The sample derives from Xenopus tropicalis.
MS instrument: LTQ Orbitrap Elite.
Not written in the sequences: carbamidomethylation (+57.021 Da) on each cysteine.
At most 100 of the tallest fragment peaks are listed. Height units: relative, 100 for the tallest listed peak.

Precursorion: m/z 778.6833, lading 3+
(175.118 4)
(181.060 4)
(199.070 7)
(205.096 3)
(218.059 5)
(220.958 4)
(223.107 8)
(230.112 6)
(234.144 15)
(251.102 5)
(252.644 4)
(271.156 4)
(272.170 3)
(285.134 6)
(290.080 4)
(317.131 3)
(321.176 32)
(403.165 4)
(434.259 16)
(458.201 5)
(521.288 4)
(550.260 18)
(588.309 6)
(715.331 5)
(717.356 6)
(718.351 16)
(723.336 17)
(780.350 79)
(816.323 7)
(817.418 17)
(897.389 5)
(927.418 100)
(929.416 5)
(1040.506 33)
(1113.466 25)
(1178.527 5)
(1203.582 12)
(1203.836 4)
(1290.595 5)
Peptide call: TQGPPS(+79.97)PAVESYLFGCELSSK, 0.95
Molecular formula: C99H153N24O37PS | Precursor mass error: -0.3 ppm | Bond coverage: 11 of 20 | Neutral mass: 2333.028 Da | Order not shown by the fragments: T1-Q2, G3-A8, V9-E10, C16-E17, S20-K21
Fragment matches: 205.096 int(FG), 218.059 int(GC), 223.107 int(SY-CO), 230.112 b2, 234.144 y2, 251.102 int(SY), 290.080 int(CE), 321.176 y3, 403.165 int(CEL), 434.259 y4, 550.260 b6-H3PO4, 718.351 b8-H3PO4, 723.336 y6, 780.350 y7, 816.323 b8, 817.418 b9-H3PO4, 897.389 b9-H2O, 927.418 y8, 1040.506 y9, 1113.466 b11-H2O, 1203.582 y10, 1290.595 y11